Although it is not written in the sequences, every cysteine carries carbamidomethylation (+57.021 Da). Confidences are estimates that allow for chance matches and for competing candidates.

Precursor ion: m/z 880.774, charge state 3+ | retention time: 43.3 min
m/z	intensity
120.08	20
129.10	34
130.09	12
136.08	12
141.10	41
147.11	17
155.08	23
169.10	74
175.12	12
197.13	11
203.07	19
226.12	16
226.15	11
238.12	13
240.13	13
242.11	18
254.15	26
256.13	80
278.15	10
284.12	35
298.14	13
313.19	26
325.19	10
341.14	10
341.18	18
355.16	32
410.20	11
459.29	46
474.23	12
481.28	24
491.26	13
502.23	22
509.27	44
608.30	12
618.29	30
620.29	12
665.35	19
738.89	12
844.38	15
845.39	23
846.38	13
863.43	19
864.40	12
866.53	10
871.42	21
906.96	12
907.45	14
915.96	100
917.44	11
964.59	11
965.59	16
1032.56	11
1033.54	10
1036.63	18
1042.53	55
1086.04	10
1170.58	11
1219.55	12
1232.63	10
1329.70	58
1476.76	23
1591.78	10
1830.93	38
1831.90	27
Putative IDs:
- DSVPASPGVPAADFPAETEQSKPSKK - 90%
Calculated mass: 2639.3079 Da; Share of listed intensity explained: 62%; Backbone bonds with an ion: 12 of 25; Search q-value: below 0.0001; From protein: DNA topoisomerase 2-alpha (Top2a, Q01320); Location: 1383-1408; Residues the ladder does not order: D1-S2, V3-A5, P7-V9, A16-E17, T18-K22, P23-K25
Ion assignments: immonium F (120.08), y1-H2O+ (129.10), y1-NH3+ (130.09), y1+ (147.11), b2+ (203.07), int(PAS-H2O) (238.12), int(PAA) (240.13), int(SPG) (242.11), int(PGV) (254.15), int(PAS) (256.13), b3-H2O+ (284.12), int(PAE) (298.14), int(SKP) (313.19), int(GVPA) (325.19), int(SPGV) (341.18), int(PAAD) (355.16), int(PASPG) (410.20), y4+ (459.29), int(PAADF) (502.23), int(PASPGV) (509.27), y12++ (665.35), y13++ (738.89), y17-H2O++ (906.96), b10+ (907.45), y17++ (915.96), y9+ (1032.56), y20-H2O++ (1033.54), y20++ (1042.53), y21++ (1086.04), y11+ (1232.63), y12+ (1329.70), y13+ (1476.76), y14+ (1591.78), y17+ (1830.93)

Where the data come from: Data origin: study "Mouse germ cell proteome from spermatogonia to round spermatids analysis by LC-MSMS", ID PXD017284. The specimen is from Mus musculus. Recorded for this sample: material: male germ cells; time: round spermatids; fraction: fraction 1. Enzyme: trypsin. Instrument: Q Exactive HF, HCD.